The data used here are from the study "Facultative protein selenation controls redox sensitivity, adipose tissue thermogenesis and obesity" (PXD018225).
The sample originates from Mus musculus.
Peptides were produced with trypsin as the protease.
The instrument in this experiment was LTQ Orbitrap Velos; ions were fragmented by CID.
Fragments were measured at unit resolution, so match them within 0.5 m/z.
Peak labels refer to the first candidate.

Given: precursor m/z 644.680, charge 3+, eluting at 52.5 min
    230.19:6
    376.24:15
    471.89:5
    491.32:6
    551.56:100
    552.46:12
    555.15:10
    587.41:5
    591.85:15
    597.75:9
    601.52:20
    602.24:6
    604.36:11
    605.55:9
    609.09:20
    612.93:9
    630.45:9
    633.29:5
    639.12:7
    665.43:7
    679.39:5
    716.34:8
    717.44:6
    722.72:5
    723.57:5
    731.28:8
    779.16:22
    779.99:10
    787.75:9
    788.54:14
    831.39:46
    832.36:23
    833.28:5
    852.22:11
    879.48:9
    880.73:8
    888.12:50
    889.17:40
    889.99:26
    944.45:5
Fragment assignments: 376.24 = y1, 491.32 = y2, 604.36 = y3, 551.56 = y6^2, 609.09 = y7^2, 722.72 = y9^2, 787.75 = y10^2, 716.34 = b4, 831.39 = b5, 944.45 = b6, 779.16 = b10^2, 832.36 = b5+i
Peptide matches:
#1 (tmt)-EEVEDLC(nem)RLDK(tmt): very high, 99%
Elemental formula: C77[13C]8H140N18[15N]2O28S
Calculated mass: 1931.0076 Da
Explained intensity: 45%
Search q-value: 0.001
Protein match: Delta-1-pyrroline-5-carboxylate synthase (Aldh18a1, Q9Z110)
Protein positions: 540-550